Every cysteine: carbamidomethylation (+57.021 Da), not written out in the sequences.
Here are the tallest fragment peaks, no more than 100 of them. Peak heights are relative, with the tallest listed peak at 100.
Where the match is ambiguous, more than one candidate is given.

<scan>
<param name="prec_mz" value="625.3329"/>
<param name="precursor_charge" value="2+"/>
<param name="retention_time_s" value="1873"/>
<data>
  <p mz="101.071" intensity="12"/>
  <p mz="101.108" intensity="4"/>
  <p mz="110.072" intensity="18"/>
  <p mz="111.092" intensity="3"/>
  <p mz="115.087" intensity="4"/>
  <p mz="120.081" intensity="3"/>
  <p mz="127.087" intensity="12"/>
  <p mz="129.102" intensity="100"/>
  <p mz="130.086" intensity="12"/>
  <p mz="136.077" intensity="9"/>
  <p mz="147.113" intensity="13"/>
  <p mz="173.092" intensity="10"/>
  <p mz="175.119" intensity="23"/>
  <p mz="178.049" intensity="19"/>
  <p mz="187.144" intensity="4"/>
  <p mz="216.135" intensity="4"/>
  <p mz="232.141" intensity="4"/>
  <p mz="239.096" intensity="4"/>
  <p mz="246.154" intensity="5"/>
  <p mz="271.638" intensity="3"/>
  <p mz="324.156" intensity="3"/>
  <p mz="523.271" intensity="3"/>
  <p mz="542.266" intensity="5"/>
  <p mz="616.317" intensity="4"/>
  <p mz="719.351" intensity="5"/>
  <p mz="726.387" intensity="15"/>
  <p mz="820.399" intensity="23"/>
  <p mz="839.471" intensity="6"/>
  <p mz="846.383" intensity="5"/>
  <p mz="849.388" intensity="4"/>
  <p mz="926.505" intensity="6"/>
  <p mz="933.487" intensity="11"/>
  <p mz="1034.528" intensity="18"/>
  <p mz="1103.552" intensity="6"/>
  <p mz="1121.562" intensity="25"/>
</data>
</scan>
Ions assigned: y1+ +R = 175.12, y2+ +G = 232.14, y6+ = 719.35, y7+ +T = 820.40, y8+ +I = 933.49, y9+ +T = 1034.53, y10+ +S = 1121.56, b2+ +KS = 216.14, y10-H2O+ = 1103.55, a1+ = 101.11
Match: KSTITNMEIGR
Confidence: firm, 99%
Could also be: none
Theoretical neutral mass: 1248.6496 Da | Explained intensity: 30% | From protein: ALIX V-shaped domain-containing protein (DPMN_056792, A0A9D4HTJ0) | Location: 37-47 | Organism: Dreissena polymorpha | Measured neutral mass: 1248.651 Da | Order not shown by the fragments: N6-I9

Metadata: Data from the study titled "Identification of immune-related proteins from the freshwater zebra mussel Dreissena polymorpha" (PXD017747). The specimen is from Dreissena polymorpha. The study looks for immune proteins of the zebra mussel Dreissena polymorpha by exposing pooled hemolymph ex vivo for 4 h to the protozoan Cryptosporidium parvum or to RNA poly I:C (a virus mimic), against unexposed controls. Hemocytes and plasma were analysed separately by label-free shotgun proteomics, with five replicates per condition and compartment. The peptides result from digestion with trypsin. The instrument used was Q Exactive HF.